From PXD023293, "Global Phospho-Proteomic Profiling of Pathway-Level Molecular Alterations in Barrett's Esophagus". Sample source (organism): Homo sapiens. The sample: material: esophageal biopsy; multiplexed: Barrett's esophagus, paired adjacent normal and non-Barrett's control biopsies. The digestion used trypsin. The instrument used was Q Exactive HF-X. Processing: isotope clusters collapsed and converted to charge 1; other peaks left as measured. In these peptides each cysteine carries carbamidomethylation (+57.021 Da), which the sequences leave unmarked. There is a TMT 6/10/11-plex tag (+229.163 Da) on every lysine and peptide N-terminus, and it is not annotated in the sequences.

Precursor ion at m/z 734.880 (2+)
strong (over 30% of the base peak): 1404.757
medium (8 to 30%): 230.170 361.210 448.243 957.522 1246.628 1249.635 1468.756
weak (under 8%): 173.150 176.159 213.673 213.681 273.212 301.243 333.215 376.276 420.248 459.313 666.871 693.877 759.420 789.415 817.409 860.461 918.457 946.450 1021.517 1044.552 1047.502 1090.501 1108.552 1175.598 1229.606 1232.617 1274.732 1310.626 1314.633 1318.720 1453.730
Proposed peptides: {"MSPTGNEM[Oxidation]K": "90%"}
Modifications: oxidation on M8
Bonds covered: 5 of 8
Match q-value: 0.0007
From protein: Sciellin (SCEL, O95171)
Location: 9-17
Precursor neutral mass: 1467.745 Da
Annotated peaks: 230.17 (whole tag) | 333.22 (a1) | 361.21 (b1) | 376.28 (y1) | 420.25 (a2) | 448.24 (b2) | 459.31 (y2-CH4SO) | 759.42 (y5-CH4SO) | 789.42 (a6) | 817.41 (b6) | 918.46 (a7) | 946.45 (b7) | 957.52 (y7-CH4SO) | 1021.52 (y7) | 1044.55 (y8-CH4SO) | 1108.55 (y8) | 1468.76 (prec)